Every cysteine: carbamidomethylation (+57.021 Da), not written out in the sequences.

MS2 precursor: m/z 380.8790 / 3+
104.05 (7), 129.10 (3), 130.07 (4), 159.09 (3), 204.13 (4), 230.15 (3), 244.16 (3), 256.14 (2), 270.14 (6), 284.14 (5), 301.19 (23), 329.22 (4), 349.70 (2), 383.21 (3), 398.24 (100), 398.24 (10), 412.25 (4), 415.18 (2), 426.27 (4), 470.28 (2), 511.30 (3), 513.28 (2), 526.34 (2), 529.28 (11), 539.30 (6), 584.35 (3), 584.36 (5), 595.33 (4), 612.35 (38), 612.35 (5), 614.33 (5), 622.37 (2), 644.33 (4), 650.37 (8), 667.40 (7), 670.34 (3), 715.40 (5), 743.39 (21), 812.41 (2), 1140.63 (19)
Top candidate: TKVPWMPPGK
Probability correct: 0.99
Modifications: none
Bond coverage: 7 of 9
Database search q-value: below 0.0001
Precursor neutral mass: 1139.615 Da
What each peak is:
204.13,y2
301.19,y3
398.24,y4
529.28,y5
812.41,y7
230.15,b2
329.22,b3
426.27,b4
612.35,b5
743.39,b6
584.36,a5
715.40,a6
1140.63,p
256.14,int. PW-CO
284.14,int. PW
383.21,int. VPW
415.18,int. PWM
511.30,int. KVPW
104.05,imm(M)
159.09,imm(W)

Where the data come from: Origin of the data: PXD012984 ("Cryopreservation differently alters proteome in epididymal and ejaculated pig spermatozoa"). Taxonomy: Sus scrofa domesticus. Digestion protease: trypsin. MS used: TripleTOF 5600.